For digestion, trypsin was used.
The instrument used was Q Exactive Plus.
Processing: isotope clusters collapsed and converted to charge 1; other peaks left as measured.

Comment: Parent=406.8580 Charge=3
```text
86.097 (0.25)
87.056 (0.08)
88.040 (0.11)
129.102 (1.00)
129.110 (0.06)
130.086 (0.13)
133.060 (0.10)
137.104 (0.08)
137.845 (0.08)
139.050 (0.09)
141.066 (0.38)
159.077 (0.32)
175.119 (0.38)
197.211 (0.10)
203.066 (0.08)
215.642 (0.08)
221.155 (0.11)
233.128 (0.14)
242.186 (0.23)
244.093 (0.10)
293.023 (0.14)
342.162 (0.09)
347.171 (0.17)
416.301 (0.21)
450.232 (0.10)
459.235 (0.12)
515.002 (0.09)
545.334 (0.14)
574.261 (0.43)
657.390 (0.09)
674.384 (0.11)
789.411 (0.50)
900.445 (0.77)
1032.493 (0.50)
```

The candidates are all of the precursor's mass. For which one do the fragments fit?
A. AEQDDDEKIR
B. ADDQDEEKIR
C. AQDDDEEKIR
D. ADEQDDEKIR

The answer is B, ADDQDEEKIR. Matched b and y ion counts: 4 for A, 8 for B, 6 for C and 5 for D.

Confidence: 0.99
Ions assigned: {"86.097": "immonium L/I", "88.040": "immonium D", "159.077": "a2+", "175.119": "y1+", "242.186": "internal-KI", "244.093": "internal-DQ", "416.301": "y3+", "450.232": "y7-H2O++", "459.235": "y7++", "545.334": "y4+", "574.261": "y9++", "674.384": "y5+", "789.411": "y6+", "900.445": "y7-NH3+", "1032.493": "y8+"}